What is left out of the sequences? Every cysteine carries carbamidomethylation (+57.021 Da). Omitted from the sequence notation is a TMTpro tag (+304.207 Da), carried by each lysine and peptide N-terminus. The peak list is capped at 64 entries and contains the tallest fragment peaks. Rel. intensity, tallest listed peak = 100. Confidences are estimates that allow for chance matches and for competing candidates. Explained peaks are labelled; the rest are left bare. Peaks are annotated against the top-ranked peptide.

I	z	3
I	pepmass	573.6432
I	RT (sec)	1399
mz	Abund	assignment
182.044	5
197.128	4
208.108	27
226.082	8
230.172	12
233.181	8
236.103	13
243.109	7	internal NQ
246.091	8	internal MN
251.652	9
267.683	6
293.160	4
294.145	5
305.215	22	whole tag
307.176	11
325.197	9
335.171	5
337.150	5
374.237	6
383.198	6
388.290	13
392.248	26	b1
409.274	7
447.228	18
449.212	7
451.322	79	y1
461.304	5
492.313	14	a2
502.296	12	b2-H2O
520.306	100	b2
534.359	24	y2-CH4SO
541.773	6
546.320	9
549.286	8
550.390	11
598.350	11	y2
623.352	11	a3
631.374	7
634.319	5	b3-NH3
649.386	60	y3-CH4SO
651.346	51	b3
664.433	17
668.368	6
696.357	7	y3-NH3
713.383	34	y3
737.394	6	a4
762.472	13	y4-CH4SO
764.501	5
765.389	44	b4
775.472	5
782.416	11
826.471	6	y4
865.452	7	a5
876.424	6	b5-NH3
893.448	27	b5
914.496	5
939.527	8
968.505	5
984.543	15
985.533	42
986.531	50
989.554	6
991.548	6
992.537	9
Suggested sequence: SQMNQIDM(ox)K (confidence 0.99)
PTMs: oxidation on M8
Molecular formula: C59[13C]14H125N15[15N]4O23S2
Precursor error: +5.2 ppm
Species: Homo sapiens

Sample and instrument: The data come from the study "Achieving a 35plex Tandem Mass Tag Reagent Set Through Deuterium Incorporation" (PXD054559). The sample is from Homo sapiens. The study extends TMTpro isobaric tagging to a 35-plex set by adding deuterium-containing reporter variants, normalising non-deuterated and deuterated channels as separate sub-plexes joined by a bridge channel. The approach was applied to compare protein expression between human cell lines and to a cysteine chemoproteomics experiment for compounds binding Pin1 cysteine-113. Cell lysis in 8 M urea/EPPS, reduction (TCEP), alkylation (iodoacetamide), chloroform-methanol precipitation, Lys-C/trypsin digestion, TMTpro/TMTproD labelling with bridge channel, pooling, Sep-Pak desalting; Orbitrap Exploris 480 / Eclipse LC-MS/MS. Digestion enzyme: trypsin. Peptides were fragmented with HCD.